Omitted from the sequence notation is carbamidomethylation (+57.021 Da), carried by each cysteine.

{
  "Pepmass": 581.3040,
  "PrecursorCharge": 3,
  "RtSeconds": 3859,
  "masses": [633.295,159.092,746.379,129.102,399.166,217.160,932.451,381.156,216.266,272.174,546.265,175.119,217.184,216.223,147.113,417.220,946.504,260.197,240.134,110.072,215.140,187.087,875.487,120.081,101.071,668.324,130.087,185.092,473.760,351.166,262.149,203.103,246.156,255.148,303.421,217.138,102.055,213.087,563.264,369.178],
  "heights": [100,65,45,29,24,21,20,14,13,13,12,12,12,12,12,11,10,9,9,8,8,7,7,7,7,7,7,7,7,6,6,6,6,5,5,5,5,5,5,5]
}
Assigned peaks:
| m/z | ion |
|---|---|
| 147.113 | y1 |
| 260.197 | y2 |
| 875.487 | y8 |
| 473.760 | y9^2 |
| 240.134 | b2 |
| 369.178 | b3 |
| 185.092 | b3^2 |
| 668.324 | b6 |
| 129.102 | y1-H2O |
| 130.087 | y1-NH3 |
| 351.166 | b3-H2O |
| 633.295 | b12-NH3^2 |
| 101.071 | imm. Q |
| 102.055 | imm. E |
Putative peptide: [-17.0265]-QKEEGLQASAEKAELK, probability 90%
Calculated monoisotopic mass: 1740.8894 Da
Error: +0.4 ppm
Explained intensity: 38%
Bond coverage: 7 of 15
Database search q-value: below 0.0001
Order not shown by the fragments: Q1-K2, E4-L6, S9-E14

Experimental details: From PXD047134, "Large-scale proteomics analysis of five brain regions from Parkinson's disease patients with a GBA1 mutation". The sample under study is from Homo sapiens. Sample details: material: brain tissue; clinical group: idiopathic Parkinson's disease. Peptides were generated by digestion with trypsin. Recorded with HCD fragmentation (instrument: Q Exactive HF).